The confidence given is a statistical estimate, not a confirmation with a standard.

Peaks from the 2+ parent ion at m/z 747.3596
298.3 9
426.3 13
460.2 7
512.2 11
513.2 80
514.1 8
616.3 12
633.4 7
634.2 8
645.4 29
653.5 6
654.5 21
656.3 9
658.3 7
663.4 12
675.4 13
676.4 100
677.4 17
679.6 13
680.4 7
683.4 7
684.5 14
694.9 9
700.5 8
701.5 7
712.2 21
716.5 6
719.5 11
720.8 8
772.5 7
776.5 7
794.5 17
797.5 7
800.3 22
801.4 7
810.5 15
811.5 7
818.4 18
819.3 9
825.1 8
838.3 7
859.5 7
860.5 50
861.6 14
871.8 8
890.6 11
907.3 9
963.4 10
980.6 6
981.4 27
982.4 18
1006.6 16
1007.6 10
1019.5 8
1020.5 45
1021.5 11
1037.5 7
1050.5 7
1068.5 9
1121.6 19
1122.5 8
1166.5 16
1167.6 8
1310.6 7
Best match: GEWTC(+57.02)IAYSQLR(+10.01) (confidence 99%)
Elemental formula: C59[13C]6H98N14[15N]4O20S
Theoretical neutral mass: 1492.7008 Da
Precursor mass error: +2.6 ppm
Intensity explained: 58%
Cleavages seen: 8 of 11
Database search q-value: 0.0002
Source protein: Fibronectin (FN1, P02751)
Residues: 504-515
Residues whose order the peaks leave open: G1-E2, I6-A7, L11-R12
Peak labels: y2 = 298.3 | y3 = 426.3 | y4 = 513.2 | y4+i = 514.1 | b5-H2O = 616.3 | b5 = 634.2 | y10(2+) = 654.5 | y5-H2O = 658.3 | y5 = 676.4 | y5+i = 677.4 | b7-H2O = 800.3 | b7-H2O+i = 801.4 | b7 = 818.4 | b7+i = 819.3 | y7 = 860.5 | y7+i = 861.6 | b8-H2O = 963.4 | b8 = 981.4 | b8+i = 982.4 | y8 = 1020.5 | y8+i = 1021.5 | b9-H2O = 1050.5 | b9 = 1068.5 | y9 = 1121.6 | y9+i = 1122.5

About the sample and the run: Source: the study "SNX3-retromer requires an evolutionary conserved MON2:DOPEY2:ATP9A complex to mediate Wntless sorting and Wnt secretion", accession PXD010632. Origin (species): Homo sapiens. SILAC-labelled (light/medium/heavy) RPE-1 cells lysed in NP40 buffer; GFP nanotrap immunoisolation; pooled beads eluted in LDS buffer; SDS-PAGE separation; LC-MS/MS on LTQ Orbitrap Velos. The sample: strain: RPE-1; material: cell lysate; extract: GFP nanotrap immunoprecipitation; silac channels: GFP (light), GFP-SNX3 (medium), GFP-SNX12 (heavy). The digestion used trypsin. How were the spectra acquired? On LTQ Orbitrap Velos, using CID. Low-resolution MS/MS; allow 0.5 m/z on fragment masses.